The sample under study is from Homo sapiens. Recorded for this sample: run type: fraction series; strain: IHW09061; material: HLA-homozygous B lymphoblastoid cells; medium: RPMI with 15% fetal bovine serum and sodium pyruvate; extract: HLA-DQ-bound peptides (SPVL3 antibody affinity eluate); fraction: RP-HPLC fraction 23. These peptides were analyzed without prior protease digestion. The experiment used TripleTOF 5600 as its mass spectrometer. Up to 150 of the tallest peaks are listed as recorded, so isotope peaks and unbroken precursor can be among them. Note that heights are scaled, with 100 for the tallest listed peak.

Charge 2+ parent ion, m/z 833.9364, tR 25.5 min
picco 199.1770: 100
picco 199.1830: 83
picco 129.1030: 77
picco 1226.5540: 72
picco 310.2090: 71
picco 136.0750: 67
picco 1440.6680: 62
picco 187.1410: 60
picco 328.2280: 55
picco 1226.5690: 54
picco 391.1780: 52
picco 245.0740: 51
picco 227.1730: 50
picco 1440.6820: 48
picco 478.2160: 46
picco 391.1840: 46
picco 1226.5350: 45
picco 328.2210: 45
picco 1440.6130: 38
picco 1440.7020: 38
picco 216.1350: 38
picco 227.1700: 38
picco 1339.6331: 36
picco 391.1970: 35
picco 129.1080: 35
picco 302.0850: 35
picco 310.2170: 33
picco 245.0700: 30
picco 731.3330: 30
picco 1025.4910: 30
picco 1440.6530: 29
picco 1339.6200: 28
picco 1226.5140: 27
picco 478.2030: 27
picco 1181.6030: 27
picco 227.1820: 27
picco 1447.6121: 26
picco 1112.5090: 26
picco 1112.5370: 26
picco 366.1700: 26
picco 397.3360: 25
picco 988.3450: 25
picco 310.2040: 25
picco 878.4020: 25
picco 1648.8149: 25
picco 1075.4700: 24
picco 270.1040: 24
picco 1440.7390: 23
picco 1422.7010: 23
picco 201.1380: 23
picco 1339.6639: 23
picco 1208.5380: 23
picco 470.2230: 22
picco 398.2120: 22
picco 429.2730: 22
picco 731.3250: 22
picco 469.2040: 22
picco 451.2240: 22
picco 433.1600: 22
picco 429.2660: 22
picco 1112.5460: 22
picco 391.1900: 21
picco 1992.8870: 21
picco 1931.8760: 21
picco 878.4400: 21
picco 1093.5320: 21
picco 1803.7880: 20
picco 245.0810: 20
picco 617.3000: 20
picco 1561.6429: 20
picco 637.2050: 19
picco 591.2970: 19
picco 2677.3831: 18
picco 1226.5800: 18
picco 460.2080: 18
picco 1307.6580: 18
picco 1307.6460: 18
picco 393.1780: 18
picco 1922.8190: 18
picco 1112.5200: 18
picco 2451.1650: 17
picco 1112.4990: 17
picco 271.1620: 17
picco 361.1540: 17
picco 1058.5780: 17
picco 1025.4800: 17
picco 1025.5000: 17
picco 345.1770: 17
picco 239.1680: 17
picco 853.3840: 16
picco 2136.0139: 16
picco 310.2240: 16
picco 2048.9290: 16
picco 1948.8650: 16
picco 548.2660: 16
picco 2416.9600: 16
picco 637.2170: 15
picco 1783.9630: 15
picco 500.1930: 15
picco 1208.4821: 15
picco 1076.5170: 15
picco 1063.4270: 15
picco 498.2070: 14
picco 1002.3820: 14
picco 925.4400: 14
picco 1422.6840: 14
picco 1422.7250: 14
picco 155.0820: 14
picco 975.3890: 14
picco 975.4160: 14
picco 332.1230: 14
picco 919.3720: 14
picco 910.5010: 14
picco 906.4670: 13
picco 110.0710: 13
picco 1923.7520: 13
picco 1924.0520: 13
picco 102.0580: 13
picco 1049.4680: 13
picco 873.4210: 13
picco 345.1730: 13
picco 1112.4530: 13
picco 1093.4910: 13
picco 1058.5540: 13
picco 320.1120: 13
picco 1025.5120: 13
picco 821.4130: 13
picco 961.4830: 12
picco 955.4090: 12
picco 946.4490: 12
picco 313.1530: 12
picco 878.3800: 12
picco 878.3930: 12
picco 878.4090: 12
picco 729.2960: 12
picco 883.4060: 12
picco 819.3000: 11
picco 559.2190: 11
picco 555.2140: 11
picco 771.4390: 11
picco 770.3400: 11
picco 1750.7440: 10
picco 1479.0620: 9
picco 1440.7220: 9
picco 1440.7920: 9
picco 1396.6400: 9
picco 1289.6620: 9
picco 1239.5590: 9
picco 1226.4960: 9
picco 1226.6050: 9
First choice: IITINSFGTELSKED
Match probability: 50%
Could also be: IITLNSFGTELSKED (50%)
The I/L forms fit the peaks equally well.
Peak identities (first sequence):
mz,ion
199.1830,a2
227.1730,b2
245.0740,y2-H2O
310.2090,b3-H2O
328.2210,b3
345.1770,internal SKE
391.1840,y3
393.1780,internal SFGT
460.2080,y4-H2O
478.2160,y4
591.2970,y5
771.4390,b7-H2O
878.4020,y8
1025.4800,y9
1058.5540,b10-H2O
1112.5090,y10
1208.5380,y11-H2O
1226.5540,y11
1339.6331,y12
1422.7010,y13-H2O
1440.6820,y13